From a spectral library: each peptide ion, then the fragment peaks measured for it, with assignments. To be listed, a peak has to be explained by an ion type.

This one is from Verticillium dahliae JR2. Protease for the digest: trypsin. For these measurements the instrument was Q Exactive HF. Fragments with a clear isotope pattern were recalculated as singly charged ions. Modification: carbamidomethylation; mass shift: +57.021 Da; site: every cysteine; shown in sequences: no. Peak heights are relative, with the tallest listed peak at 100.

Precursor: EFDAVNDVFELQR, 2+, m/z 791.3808
120.081	15	imm(F)
143.119	3	internal AV-CO
159.077	3	internal DA-CO
171.113	3	internal AV
175.119	13	y_1
187.072	5	internal DA
249.124	24	a_2
259.107	23	b_2-H2O
263.103	4	internal FD
277.118	5	b_2
303.177	9	y_2
329.148	6	internal VND
334.139	6	internal FDA
374.135	50	b_3-H2O
392.146	16	b_3
416.260	13	y_3
435.190	3	a_4
445.171	25	b_4-H2O
463.182	12	b_4
544.239	4	b_5-H2O
545.307	14	y_4
692.374	39	y_5
906.471	27	y_7
1003.489	10	y_8-NH3
1020.512	100	y_8
1102.566	3	y_9-NH3
1119.579	33	y_9
1190.616	17	y_10
1305.643	20	y_11
ID confidence: near certain

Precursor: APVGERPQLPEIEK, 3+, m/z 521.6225
129.102	21	y_1-H2O
130.086	15	y_1-NH3
141.102	36	a_2
147.113	24	y_1
169.097	30	b_2
169.133	38	internal PV-CO
197.129	10	internal PV
199.107	2	internal PE-CO
215.138	4	internal EI-CO
227.102	9	internal PE
243.133	3	internal EI
258.145	15	y_2-H2O
276.156	15	y_2
340.185	5	internal LPE
343.171	3	internal GER
389.238	9	y_3
442.238	1	internal VGER
469.227	4	internal PEIE
555.318	1	y_9++
615.336	17	y_5
728.415	2	y_6
746.417	6	y_13++
953.521	4	y_8
1295.696	100	y_11
1394.764	74	y_12
1491.811	23	y_13
ID confidence: near certain

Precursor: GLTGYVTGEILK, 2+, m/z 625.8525
102.056	10	imm(E)
129.103	29	y_1-H2O
130.086	17	y_1-NH3
131.081	5	internal TG-CO
136.076	86	imm(Y)
141.066	5	internal TG-H2O
143.118	100	a_2
147.113	42	y_1
159.076	16	internal TG
171.113	51	b_2
183.112	5	internal VT-H2O
187.144	6	internal LT-CO
201.123	20	internal VT
215.139	7	internal LT
254.149	12	b_3-H2O
258.144	6	internal VTG
260.198	22	y_2
272.160	17	b_3
288.119	16	internal TGE
300.155	19	internal GEI
304.131	5	internal TGY-H2O
311.172	18	b_4-H2O
322.142	21	internal TGY
329.182	5	b_4
373.280	12	y_3
387.186	12	internal VTGE
401.202	25	internal TGEI
474.235	11	b_5-H2O
559.351	22	y_5
660.393	83	y_6
759.460	80	y_7
922.520	32	y_8
979.547	56	y_9
ID confidence: near certain